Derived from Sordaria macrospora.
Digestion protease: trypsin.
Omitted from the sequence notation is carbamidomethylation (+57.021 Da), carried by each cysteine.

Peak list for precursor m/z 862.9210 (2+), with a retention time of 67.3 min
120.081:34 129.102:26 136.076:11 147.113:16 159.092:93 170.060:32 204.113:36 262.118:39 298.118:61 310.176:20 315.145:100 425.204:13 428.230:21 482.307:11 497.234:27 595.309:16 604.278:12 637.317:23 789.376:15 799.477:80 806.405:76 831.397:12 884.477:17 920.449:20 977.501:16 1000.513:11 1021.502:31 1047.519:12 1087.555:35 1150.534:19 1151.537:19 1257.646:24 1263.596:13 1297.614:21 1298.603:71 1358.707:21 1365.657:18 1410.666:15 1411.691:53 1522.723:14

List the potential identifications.
WQIFETNPNGLDYK
Match confidence: 99%
Alternative assignments: none close

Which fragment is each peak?
F immonium	120.081
y1-H2O+	129.102
Y immonium	136.076
y1+	147.113
W immonium	159.092
b2-NH3+	298.118
y2+	310.176
b2+	315.145
y3+	425.204
b3+	428.230
int. PNGLD	497.234
y5+	595.309
y7-NH3+	789.376
y7+	806.405
y8+	920.449
y9+	1021.502
y10+	1150.534
y10+ M+1	1151.537
y11+	1297.614

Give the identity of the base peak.
The signal at m/z 315.145 is annotated b2+: the first 2 residues (WQ), charge 1+.

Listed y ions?
y1, y2, y3, y5, y7, y8, y9, y10 and y11.